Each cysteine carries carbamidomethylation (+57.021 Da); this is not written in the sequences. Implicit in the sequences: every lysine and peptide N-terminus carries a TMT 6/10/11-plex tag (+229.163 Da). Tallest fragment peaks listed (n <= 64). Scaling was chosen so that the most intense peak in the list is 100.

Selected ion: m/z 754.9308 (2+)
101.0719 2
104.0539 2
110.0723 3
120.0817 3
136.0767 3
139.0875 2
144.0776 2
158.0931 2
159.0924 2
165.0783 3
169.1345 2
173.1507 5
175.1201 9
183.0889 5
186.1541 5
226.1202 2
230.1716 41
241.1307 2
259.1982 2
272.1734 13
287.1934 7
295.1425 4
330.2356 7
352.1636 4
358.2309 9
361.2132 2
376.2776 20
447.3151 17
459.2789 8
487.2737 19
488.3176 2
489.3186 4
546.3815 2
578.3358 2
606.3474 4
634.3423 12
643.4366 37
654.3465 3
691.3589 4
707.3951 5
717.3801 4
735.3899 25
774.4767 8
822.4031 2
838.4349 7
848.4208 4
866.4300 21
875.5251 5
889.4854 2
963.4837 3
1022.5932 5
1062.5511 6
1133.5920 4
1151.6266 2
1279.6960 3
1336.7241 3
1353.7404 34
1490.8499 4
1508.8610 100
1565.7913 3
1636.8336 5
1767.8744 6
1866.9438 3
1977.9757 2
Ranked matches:
  GAEFTMPVAK (prob. 99%)
Modifications: only the fixed ones
Elemental formula: C63[13C]8H115N13[15N]2O18S
Calculated monoisotopic mass: 1507.8474 Da
Precursor mass error: -0.3 ppm
Bond coverage: 9 of 9
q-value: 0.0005
Stretches of unproven order: none
Fragment ions:
mz,ion
376.2776,y1 +K
447.3151,y2 +A
546.3815,y3 +V
643.4366,y4 +P
774.4767,y5 +M
875.5251,y6 +T
1022.5932,y7 +F
1151.6266,y8 +E
287.1934,b1 +G
358.2309,b2 +A
487.2737,b3 +E
634.3423,b4 +F
735.3899,b5 +T
866.4300,b6 +M
963.4837,b7 +P
1062.5511,b8 +V
1133.5920,b9 +A
717.3801,b5-18
848.4208,b6-18
259.1982,a1
330.2356,a2
459.2789,a3
606.3474,a4
707.3951,a5
838.4349,a6
1508.8610,parent
104.0539,M immonium
120.0817,F immonium
230.1716,intact tag

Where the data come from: This sample is of Cupriavidus necator H16 origin. Cells lysed in urea or heated over a 30–100 °C gradient then lysed; tryptic digestion, TMT-10plex labelling for thermal profiling; nano-LC C18, 300 min gradient; Q Exactive positive mode, top-12 DDA HCD; MaxQuant search. The peptides come from proteins digested with trypsin. Acquisition was done on Q Exactive. The software merged each recognised isotope cluster into one peak at charge 1.